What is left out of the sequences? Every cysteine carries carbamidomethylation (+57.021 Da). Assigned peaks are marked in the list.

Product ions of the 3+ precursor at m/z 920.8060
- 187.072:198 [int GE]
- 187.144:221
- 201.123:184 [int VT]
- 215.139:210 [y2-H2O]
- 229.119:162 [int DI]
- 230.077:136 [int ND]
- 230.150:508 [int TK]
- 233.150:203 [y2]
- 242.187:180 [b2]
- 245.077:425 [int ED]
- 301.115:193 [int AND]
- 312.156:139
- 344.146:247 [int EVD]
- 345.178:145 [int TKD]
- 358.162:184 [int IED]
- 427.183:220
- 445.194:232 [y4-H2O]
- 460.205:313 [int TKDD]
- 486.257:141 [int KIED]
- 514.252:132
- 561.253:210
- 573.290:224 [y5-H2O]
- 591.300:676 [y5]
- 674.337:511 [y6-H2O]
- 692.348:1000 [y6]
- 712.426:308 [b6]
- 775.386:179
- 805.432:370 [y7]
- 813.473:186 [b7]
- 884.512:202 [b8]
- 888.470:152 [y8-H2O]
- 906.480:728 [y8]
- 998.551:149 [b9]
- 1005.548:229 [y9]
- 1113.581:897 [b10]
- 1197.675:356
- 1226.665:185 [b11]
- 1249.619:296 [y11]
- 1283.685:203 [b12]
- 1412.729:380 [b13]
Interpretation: IKIEDITANDLGEVDEVTITKDDTL (prob. 99%)
Molecular formula: C118H198N28O47
Calculated mass: 2759.3964 Da
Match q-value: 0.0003
Precursor neutral mass: 2759.396 Da
Order not fixed by the main ion series: I1-K2, I3-I6, D15-E16, K21-D23, T24-L25

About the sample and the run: Sample: Caenorhabditis elegans. Sample details: strain: syp-4::ha(ie29); gfp::cosa-1(meIs8); genotype: HA-tagged SYP-4, GFP-tagged COSA-1; material: meiotic nuclei from germline; time: young adult (48 hours after L1); medium: peptone-enriched nematode growth medium with E. coli OP50; treatment: bait: anti-HA antibody (SYP-4::HA); extract: anti-HA immunoprecipitation, in-gel digestion. Digest: chymotrypsin.